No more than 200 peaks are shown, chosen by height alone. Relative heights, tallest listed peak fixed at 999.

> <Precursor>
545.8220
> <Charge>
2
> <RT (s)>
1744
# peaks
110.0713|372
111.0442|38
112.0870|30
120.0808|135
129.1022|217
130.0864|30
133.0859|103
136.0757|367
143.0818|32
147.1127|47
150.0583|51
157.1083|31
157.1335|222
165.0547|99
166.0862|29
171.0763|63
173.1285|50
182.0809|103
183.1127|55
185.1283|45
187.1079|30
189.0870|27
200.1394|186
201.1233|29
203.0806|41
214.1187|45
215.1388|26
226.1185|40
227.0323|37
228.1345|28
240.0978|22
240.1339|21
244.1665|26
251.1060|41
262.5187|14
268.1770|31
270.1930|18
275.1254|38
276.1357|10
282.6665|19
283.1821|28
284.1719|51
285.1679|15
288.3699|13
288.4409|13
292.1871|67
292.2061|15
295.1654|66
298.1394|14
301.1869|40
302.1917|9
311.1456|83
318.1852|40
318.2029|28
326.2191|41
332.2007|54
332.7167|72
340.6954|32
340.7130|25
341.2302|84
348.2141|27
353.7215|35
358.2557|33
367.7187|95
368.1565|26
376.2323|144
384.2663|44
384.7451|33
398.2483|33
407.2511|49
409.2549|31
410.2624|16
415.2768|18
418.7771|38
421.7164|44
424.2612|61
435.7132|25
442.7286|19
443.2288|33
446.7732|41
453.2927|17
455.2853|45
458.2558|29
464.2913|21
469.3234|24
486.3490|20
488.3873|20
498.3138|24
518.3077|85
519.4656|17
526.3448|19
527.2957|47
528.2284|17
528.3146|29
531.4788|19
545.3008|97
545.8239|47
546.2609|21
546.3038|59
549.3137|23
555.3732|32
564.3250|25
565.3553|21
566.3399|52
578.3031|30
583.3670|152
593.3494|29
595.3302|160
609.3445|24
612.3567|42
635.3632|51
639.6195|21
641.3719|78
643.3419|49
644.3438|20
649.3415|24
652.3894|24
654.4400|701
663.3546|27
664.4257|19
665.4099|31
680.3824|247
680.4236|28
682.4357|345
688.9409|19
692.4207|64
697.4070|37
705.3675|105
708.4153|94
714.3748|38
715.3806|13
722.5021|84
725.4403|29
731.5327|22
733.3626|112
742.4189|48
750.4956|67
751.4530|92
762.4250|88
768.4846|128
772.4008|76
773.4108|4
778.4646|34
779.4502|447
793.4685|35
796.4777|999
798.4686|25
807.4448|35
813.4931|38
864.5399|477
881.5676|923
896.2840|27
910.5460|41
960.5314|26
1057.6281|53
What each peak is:
796.4777 → b7
654.4400 → a6
779.4502 → b7-NH3
136.0757 → Imm-Y
682.4357 → b6
157.1335 → a2
583.3670 → b5
768.4846 → a7
182.0809 → y1
341.2302 → b3
332.7167 → b6-H2O 2+
292.1871 → b5 2+
295.1654 → y2
566.3399 → b5-NH3
545.8239 → p 2+
185.1283 → b2
455.2853 → b8 2+
446.7732 → b8-NH3 2+
778.4646 → b7-H2O
555.3732 → a5
665.4099 → b6-NH3
112.0870 → Imm-R-NH3
283.1821 → b5-H2O 2+
498.3138 → internal RKNV
469.3234 → b4
565.3553 → b5-H2O
664.4257 → b6-H2O
Top hit: AIRKNVNIY
Posterior probability: 0.99
Lower-ranked matches: none
Formula: C49H83N15O13
Intensity explained: 36%
Backbone bonds with an ion: 7 of 8
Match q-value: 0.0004
Protein match: 60S ribosomal export protein NMD3 (NMD3, Q96D46)
Location: 451-459
Observed mass: 1089.629 Da
Residues the ladder does not order: A1-I2
Looks chimeric with: RQIKDTVTM, 2+, precursor 546.30. Ions: y1 150.0583, y2 251.1060, b2 285.1679, b3 398.2483, b4 526.3448, b5 641.3719, b6 742.4189

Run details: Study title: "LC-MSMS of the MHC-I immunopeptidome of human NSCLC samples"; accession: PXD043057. The sample was taken from Homo sapiens. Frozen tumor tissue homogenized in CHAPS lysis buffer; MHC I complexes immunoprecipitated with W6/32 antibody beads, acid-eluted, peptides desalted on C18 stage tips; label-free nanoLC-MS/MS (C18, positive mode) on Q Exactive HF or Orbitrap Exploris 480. Conditions of this sample: material: lung tumor tissue; clinical group: non-small cell lung carcinoma; extract: MHC class I immunoprecipitation (W6/32), eluted peptides. Proteolytic digestion was not part of the sample preparation.